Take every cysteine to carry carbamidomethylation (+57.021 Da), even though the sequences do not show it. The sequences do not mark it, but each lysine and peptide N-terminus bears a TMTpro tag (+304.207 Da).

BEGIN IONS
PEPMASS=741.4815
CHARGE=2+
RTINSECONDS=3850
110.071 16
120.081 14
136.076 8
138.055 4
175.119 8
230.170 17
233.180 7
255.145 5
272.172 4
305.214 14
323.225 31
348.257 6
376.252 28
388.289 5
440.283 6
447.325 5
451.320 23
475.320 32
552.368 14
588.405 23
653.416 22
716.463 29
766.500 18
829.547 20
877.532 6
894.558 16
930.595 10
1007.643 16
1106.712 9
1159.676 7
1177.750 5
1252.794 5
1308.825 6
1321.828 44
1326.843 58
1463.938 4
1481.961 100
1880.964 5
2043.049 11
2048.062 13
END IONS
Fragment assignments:
mz,ion
451.320,y(1)
552.368,y(2)
653.416,y(3)
766.500,y(4)
894.558,y(5)
1007.643,y(6)
1106.712,y(7)
376.252,b(1)
475.320,b(2)
588.405,b(3)
716.463,b(4)
829.547,b(5)
930.595,b(6)
877.532,y(5)-NH3
348.257,a(1)
447.325,a(2)
1481.961,precursor
305.214,cleaved tag
Proposed peptides:
* AVIQLTTK (99%)
Modified residues: only the fixed ones; Molecular formula: C55[13C]14H122N12[15N]4O18; Calculated monoisotopic mass: 1480.9474 Da; Precursor error: +0.7 ppm; Cleavages seen: 7 of 7; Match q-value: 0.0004; Order not shown by the fragments: none

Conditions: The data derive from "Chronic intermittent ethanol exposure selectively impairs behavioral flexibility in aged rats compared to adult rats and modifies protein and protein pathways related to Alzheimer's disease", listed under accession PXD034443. The sample material stems from Rattus norvegicus. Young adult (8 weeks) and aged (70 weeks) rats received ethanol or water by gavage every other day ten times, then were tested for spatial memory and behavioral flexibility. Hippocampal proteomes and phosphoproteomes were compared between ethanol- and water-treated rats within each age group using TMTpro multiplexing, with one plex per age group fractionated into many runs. Recorded for this sample: material: hippocampus; time: young adult (8 weeks old at start); tmt mix: ethanol gavage and water gavage rats; fraction: 18. The proteins had been digested by trypsin. The peptides were measured on Q Exactive HF.